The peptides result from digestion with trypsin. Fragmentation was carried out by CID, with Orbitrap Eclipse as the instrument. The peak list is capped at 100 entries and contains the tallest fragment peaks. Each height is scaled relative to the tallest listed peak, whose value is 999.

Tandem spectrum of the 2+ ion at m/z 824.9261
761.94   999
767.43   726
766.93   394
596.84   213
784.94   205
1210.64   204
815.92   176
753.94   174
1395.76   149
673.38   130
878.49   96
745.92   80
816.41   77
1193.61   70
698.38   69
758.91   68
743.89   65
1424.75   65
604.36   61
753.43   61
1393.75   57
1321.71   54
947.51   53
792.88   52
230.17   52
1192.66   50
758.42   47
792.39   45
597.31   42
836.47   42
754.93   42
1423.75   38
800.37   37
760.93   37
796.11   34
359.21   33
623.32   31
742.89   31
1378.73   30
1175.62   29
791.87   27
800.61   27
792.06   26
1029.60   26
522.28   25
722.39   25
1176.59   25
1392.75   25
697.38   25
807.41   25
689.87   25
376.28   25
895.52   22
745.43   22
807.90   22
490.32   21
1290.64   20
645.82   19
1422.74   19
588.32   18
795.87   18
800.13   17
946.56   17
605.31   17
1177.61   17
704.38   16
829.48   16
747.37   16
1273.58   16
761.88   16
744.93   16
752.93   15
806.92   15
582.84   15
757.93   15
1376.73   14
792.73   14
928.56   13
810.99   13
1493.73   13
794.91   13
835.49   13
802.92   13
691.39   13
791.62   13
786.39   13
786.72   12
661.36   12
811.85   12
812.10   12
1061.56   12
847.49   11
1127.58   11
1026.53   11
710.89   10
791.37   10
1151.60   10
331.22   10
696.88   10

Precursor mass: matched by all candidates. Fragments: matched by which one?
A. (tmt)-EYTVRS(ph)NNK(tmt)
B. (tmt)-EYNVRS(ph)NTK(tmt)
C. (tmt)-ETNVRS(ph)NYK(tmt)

The answer is (tmt)-EYTVRS(ph)NNK(tmt), option A. The number of matched b and y ions is 13 for A, 7 for B and 7 for C.

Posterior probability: 99%
Identified fragments: intact tag = 230.17 | a1 = 331.22 | b1 = 359.21 | y1 = 376.28 | y2 = 490.32 | b2 = 522.28 | y8-H3PO4^2+ = 596.84 | y3 = 604.36 | b3-H2O = 605.31 | b3 = 623.32 | y8^2+ = 645.82 | y4-H3PO4 = 673.38 | b4-H2O = 704.38 | b4 = 722.39 | p-H2O^2+ = 815.92 | p-NH3^2+ = 816.41 | y5-H3PO4 = 829.48 | b5 = 878.49 | y6-H3PO4 = 928.56 | b6-H3PO4 = 947.51 | y6 = 1026.53 | y7-H3PO4 = 1029.60 | b7-H3PO4 = 1061.56 | y7 = 1127.58 | y8-H3PO4 = 1192.66 | b8 = 1273.58 | y8 = 1290.64